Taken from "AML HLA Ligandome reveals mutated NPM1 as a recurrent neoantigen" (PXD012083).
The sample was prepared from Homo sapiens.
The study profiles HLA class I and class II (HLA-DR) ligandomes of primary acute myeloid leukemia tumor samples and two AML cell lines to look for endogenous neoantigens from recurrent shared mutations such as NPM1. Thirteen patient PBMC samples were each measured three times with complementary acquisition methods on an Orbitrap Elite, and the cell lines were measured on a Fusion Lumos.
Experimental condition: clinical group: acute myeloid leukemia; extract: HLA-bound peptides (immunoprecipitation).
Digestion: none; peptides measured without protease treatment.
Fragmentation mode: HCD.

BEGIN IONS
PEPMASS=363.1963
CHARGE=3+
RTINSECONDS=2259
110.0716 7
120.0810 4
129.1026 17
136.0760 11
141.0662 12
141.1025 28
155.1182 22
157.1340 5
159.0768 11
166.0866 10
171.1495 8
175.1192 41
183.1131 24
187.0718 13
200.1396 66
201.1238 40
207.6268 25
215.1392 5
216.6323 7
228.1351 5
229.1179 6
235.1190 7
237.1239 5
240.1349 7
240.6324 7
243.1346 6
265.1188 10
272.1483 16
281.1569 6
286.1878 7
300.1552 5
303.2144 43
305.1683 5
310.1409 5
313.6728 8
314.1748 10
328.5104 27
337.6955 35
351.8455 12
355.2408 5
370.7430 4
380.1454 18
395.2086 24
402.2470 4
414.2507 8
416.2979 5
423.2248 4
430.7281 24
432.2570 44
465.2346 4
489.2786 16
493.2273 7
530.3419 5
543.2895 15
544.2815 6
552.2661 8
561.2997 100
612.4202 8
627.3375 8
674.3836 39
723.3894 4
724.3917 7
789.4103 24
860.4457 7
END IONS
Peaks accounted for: 175.1192 y1, 303.2144 y2, 432.2570 y3, 216.6323 y3++, 561.2997 y4, 281.1569 y4++, 674.3836 y5, 337.6955 y5++, 789.4103 y6, 395.2086 y6++, 860.4457 y7, 430.7281 y7++, 228.1351 b2, 286.1878 y2-NH3, 414.2507 y3-H2O, 207.6268 y3-H2O++, 543.2895 y4-H2O, 272.1483 y4-H2O++, 200.1396 a2, 159.0768 internal AD-CO, 187.0718 internal AD, 201.1238 internal DI-CO, 215.1392 internal IE-CO, 229.1179 internal DI, 243.1346 internal IE, 300.1552 internal IAD
Assignment: NIADIEEKR (prob. 0.99)
Matched intensity: 63%
Source protein: Neutrophil cytosol factor 4 (NCF4, Q15080)
Protein positions: 25-33
Taxon: Homo sapiens
Observed mass: 1086.567 Da
Residues whose order the peaks leave open: N1-I2